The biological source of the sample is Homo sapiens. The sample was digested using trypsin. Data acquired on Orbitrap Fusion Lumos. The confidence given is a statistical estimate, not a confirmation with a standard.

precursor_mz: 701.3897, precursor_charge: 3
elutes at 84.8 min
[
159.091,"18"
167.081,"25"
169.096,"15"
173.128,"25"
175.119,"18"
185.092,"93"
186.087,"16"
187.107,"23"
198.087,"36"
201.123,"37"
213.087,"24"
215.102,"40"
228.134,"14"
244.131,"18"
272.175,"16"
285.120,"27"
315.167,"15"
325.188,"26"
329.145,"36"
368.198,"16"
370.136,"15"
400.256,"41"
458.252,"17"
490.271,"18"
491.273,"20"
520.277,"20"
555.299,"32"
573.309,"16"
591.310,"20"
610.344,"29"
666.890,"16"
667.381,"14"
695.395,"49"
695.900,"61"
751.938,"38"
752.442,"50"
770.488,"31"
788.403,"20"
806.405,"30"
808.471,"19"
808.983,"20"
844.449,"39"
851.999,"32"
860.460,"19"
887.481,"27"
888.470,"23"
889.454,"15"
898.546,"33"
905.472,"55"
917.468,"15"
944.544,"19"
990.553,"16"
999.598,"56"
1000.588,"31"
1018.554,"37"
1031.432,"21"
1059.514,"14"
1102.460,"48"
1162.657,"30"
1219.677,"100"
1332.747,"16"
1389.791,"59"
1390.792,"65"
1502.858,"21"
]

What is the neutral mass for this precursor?
2101.147 Da; that is (m/z − 1.00728) times 3.

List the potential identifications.
- VN[Deamidated]NASLIGLGYTQTLRPGVK [very likely]

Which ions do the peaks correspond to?
187.107	a2+
215.102	b2+
228.134	int(GLG)
329.145	b3+
400.256	y4+
610.344	y11++
666.890	y12++
695.395	y13++
695.900	y13++ iso1
751.938	y14++
752.442	y14++ iso1
770.488	y7+
808.471	y15++
851.999	y16++
898.546	y8+
944.544	y18++
999.598	y9+
1162.657	y10+
1219.677	y11+
1332.747	y12+
1389.791	y13+
1390.792	y13+ iso1
1502.858	y14+

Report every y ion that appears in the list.
y4, y7, y8, y9, y10, y11, y12, y13, y14, y15, y16 and y18.

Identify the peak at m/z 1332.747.
mz=1332.747; ion=y12+; description=the last 12 residues (LGYTQTLRPGVK), charge 1+

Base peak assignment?
The identity of the m/z 1219.677 peak is y11+: the last 11 residues (GYTQTLRPGVK), charge 1+.